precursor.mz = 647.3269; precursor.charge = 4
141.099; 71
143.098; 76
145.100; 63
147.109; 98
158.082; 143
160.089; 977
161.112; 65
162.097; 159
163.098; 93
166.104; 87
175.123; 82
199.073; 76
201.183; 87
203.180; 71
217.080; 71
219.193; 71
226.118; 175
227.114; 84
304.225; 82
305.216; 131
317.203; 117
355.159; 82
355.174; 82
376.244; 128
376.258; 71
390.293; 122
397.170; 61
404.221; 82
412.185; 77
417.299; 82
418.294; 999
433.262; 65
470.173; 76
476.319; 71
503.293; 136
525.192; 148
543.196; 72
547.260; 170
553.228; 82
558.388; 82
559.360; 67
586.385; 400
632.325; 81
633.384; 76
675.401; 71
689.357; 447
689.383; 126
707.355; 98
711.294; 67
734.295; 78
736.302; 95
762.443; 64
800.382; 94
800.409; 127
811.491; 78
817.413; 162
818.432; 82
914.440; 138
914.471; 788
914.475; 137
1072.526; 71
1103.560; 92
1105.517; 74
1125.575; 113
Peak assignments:
404.221 y3 +QTR
503.293 y4 +V
632.325 y5 +E
689.357 y6 +G
817.413 y7 +Q
914.471 y8 +P
1072.526 y10 +GT
418.294 b1 +[iTRAQ8plex]-L
586.385 b3 +PA
811.491 b5 +PQ
800.382 y7-NH3
1125.575 y11-H2O
390.293 a1
558.388 a3
355.159 int PQE
Call: [iTRAQ8plex]-LPAPQEDTASEAGTPQGEVQTR
Confidence: 90%
Other candidates: none
Chemical formula: C101[13C]7H176N31[15N]O41
Monoisotopic mass: 2585.2876 Da
Error: -3.5 ppm
Matched intensity: 41%
Cleavages seen: 10 of 21
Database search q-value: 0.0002
Protein: RNA-binding protein Raly (Raly, Q64012)
Residues: 261-282
Taxon: Mus musculus

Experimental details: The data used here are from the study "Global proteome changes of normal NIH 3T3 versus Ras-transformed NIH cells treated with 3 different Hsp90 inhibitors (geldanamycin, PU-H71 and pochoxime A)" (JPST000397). The sample under study is from Mus musculus. Sample conditions: material: cultured fibroblast cells; time: 24 h treatment; medium: DMEM with 10% fetal bovine serum; mixed in run: normal NIH-3T3 and Ras-transformed NIH-3T3 cells treated with vehicle (DMSO), geldanamycin, PU-H71 or pochoxime A. For digestion, trypsin was used. The peptides were measured on TripleTOF 5600.